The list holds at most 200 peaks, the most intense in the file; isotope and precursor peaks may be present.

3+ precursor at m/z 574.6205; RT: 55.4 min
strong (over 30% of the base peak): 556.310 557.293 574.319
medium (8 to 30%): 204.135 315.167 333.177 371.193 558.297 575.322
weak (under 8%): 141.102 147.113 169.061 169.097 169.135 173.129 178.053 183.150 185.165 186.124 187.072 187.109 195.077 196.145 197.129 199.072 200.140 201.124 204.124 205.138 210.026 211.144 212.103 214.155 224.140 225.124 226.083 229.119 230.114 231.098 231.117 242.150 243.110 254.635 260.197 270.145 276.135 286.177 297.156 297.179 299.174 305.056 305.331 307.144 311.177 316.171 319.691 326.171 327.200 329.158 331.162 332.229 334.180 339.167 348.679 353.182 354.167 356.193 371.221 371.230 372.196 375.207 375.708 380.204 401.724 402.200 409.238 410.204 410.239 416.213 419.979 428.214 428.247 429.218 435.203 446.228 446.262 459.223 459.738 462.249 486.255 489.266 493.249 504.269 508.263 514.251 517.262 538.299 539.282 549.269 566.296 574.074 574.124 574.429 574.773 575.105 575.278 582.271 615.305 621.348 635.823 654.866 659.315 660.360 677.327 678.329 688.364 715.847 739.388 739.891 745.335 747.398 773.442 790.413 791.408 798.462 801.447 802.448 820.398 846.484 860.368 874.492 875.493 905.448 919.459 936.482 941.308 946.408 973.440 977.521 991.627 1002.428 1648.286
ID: [Carbamidomethyl]-KGHQLQLDYFGAC[Carbamidomethyl]K [15%] / K[Carbamidomethyl]GHQLQLDYFGAC[Carbamidomethyl]K [15%]
Too few site-determining ions to place the modification firmly.
Peak labels for the leading candidate: y1 at 147.11; b1 at 186.12; b4++ at 254.64; y2 at 307.14; b5++ at 311.18; b6++ at 375.21; b6++ iso1 at 375.71; b3 at 380.20; y4 at 435.20; b8++ at 489.27; b4 at 508.26; y5 at 582.27; b5 at 621.35; y6 at 745.34; y7 at 860.37; y8 at 973.44; b8 at 977.52

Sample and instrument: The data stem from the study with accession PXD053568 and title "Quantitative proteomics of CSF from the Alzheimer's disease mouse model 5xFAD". This one is from Mus musculus. Sample details: material: cerebrospinal fluid. Digestion was done with trypsin. Instrument: Q Exactive HF, HCD.